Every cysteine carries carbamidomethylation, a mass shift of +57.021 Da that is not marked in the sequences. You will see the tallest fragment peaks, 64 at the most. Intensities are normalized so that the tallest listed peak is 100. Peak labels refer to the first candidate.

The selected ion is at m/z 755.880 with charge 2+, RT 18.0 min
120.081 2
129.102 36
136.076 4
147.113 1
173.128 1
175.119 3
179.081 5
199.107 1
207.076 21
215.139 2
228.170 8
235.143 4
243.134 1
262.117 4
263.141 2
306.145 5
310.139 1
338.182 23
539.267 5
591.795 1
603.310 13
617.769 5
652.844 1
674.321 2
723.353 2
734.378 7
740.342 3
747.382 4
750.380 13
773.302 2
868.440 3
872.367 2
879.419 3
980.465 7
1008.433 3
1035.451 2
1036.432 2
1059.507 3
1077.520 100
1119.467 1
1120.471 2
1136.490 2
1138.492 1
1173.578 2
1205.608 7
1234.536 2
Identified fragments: 175.119 [y1+], 338.182 [y2+], 750.380 [y6+], 879.419 [y7+], 980.465 [y8+], 1077.520 [y9+], 539.267 [y9++], 1205.608 [y10+], 603.310 [y10++], 652.844 [y11++], 207.076 [b1+], 306.145 [b2+], 1173.578 [b10+], 1059.507 [y9-H2O+], 179.081 [a1+], 199.107 [int(PT)], 228.170 [int(VK)], 136.076 [imm. Y]
Peptide matches:
* (carb)-YVKPTEPVTDYR: 99%
Theoretical neutral mass: 1509.7464 Da
Explained intensity: 69%
Neutral mass: 1509.745 Da
Residues whose order the peaks leave open: P7-D10

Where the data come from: Sample species: Homo sapiens. Conditions of this sample: run type: fraction series; strain: HEK293; material: cells; fraction: 07. Enzyme used for proteolysis: trypsin. Precursor fragmentation: HCD.